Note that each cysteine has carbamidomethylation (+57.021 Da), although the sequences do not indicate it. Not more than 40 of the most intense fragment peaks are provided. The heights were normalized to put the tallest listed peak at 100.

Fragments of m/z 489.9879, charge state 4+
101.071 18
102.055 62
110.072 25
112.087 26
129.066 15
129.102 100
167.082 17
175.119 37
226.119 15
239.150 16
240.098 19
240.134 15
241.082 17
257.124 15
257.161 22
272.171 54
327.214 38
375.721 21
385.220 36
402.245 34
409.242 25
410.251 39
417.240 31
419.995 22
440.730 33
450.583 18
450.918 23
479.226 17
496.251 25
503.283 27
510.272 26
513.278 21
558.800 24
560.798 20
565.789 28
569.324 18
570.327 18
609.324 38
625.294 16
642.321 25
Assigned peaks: -
Suggested sequence: unassigned
Neutral mass: 1955.922 Da

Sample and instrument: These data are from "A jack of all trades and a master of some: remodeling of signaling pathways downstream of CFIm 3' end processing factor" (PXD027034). The sample was prepared from Homo sapiens. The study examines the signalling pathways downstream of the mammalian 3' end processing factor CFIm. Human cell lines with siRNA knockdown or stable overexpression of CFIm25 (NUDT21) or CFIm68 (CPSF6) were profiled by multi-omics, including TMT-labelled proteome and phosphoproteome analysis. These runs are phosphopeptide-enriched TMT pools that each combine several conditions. The sample: material: cultured cells (cell line). Measurements were performed with Q Exactive HF as the instrument.